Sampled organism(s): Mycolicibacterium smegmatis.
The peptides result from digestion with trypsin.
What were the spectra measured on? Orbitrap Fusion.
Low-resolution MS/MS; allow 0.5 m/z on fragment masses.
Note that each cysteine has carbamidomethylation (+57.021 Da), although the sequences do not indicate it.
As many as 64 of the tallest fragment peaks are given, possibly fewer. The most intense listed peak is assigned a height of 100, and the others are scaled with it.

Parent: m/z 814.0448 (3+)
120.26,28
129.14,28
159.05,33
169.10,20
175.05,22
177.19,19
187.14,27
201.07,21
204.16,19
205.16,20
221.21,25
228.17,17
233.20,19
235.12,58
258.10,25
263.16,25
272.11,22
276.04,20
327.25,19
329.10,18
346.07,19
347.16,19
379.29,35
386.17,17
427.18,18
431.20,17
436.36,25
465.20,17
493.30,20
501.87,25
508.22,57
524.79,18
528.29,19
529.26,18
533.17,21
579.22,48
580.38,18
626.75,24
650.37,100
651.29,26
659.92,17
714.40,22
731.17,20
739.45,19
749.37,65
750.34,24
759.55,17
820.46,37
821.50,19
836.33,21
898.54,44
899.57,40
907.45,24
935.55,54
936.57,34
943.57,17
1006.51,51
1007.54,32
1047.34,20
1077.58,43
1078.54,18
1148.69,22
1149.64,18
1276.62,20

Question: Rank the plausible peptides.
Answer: GFACDVADAASVQAAADAVAAEFGR
How sure: near certain
Could also be: none

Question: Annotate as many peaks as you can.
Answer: {"650.37": "y6", "749.37": "y7", "508.22": "y4", "935.55": "y9", "1006.51": "y10", "579.22": "y5", "1077.58": "y11", "820.46": "y8", "379.29": "y3", "936.57": "y9 13C", "1007.54": "y10 13C", "120.26": "immonium F", "187.14": "b2-18", "651.29": "y6 13C", "436.36": "b4", "258.10": "b3-18", "907.45": "b9", "750.34": "y7 13C", "175.05": "y1", "1148.69": "y12", "836.33": "b8", "276.04": "b3", "1276.62": "y13", "205.16": "b2", "177.19": "a2", "821.50": "y8 13C", "580.38": "y5 13C", "1078.54": "y11 13C", "1149.64": "y12 13C"}

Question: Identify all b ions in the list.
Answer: b2, b3, b4, b8 and b9.